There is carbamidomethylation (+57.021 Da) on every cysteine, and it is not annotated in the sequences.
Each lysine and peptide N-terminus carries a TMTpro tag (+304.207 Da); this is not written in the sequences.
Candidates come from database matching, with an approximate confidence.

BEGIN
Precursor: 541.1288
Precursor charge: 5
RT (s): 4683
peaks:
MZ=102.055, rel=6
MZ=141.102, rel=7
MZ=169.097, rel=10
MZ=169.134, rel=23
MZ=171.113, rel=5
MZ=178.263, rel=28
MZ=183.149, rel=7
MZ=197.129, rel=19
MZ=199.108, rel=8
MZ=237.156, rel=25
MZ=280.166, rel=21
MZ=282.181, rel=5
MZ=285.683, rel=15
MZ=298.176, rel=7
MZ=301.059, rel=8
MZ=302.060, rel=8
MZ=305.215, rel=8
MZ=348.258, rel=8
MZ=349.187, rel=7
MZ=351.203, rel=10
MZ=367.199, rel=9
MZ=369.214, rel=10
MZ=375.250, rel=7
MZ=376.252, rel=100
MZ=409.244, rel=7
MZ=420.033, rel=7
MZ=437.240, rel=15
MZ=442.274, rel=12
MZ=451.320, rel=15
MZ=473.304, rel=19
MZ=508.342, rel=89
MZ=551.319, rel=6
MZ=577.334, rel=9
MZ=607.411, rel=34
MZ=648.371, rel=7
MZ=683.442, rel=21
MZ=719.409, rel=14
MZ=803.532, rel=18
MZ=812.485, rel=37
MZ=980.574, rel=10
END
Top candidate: APPIEPAPTPIAAPVTAPVVGK (confidence 0.90)
Chemical formula: C114[13C]14H211N25[15N]4O33 | Monoisotopic mass: 2700.6075 Da | Error: +0.0 ppm | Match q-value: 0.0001 | Source protein: Titin (Ttn, A2ASS6) | Protein positions: 12824-12845 | Order taken from the database: P3-I4, P6-A7, P8-A17, P18-V19
Labelled peaks: 451.320 y1+, 508.342 y2+, 607.411 y3+, 803.532 y5+, 376.252 b1+, 473.304 b2+, 683.442 b4+, 812.485 b5+, 980.574 b7+, 348.258 a1+, 141.102 int(PA-CO), 169.097 int(PA), 169.134 int(PV-CO), 171.113 int(PT-CO), 197.129 int(PV), 199.108 int(PT), 280.166 int(PVT-H2O), 282.181 int(PIA), 298.176 int(PVT), 367.199 int(PAPT), 369.214 int(APVT), 409.244 int(PTPI), 437.240 int(PPIE), 551.319 int(PTPIAA), 577.334 int(PAPTPI), 102.055 immonium E, 305.215 intact tag

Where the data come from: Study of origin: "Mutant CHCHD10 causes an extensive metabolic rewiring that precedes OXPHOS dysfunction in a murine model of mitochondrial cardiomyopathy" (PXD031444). Organism(s): Mus musculus. Experimental condition: material: heart. The digestion used trypsin. Which instrument and fragmentation? Orbitrap Fusion Lumos and HCD.